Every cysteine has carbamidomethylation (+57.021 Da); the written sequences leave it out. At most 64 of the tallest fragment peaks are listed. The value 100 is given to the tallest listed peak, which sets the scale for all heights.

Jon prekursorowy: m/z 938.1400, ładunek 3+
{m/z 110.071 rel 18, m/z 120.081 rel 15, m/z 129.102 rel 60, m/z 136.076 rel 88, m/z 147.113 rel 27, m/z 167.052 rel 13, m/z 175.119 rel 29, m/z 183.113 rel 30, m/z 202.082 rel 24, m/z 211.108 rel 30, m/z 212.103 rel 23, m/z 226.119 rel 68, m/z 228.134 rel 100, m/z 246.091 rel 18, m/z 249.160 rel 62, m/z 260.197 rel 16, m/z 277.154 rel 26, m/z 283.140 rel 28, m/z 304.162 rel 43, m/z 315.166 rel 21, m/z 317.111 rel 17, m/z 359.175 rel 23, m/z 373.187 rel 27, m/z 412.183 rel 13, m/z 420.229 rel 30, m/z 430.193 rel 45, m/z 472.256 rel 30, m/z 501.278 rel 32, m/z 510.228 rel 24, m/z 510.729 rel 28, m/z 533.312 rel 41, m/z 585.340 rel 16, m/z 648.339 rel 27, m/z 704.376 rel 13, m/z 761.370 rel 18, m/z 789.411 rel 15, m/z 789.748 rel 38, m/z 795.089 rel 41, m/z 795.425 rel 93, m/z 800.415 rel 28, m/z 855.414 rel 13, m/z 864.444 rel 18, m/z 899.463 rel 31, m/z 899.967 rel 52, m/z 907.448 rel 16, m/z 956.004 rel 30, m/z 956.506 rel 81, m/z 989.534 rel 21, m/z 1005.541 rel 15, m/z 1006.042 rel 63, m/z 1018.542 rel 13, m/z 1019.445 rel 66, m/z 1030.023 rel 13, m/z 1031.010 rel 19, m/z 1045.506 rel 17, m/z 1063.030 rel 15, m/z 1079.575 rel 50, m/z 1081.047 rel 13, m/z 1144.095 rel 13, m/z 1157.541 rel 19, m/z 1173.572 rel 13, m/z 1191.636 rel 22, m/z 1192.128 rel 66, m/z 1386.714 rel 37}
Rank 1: LNSDPQFVLAQN(+0.98)VGTTHDLLDICLK
Confidence: 0.70
Next best: LNSDPQFVLAQ(+0.98)NVGTTHDLLDICLK, probability 0.20; LNSDPQ(+0.98)FVLAQNVGTTHDLLDICLK, probability 0.05
The doubt is over which residue is modified.
Taxon: Homo sapiens
Neutral mass: 2811.398 Da
Assigned peaks for the first candidate:
mz,ion
110.07,immonium H
120.08,immonium F
129.10,y1-H2O
147.11,y1
211.11,b2-NH3
228.13,b2
260.20,y2
315.17,b3
317.11,int(NSD)
373.19,int(PQF)
412.18,b4-H2O
420.23,y3
430.19,b4
472.26,int(PQFV)
510.23,b5-NH3
533.31,y4
585.34,int(PQFVL)
648.34,y5
800.42,y14^2
864.44,y15^2
899.97,y16^2
956.51,y17^2
989.53,y8
1006.04,y18^2
1079.58,y19^2
1192.13,y21^2

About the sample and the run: The sample is from Homo sapiens. Sample details: clinical group: histologically normal; time: fetal; material: ovary; extract: basic reversed-phase peptide fractionation; method: basic reversed-phase fractionation, LTQ Orbitrap Velos; fraction: 15. Digestion of the proteins employed trypsin. Precursor fragmentation: HCD.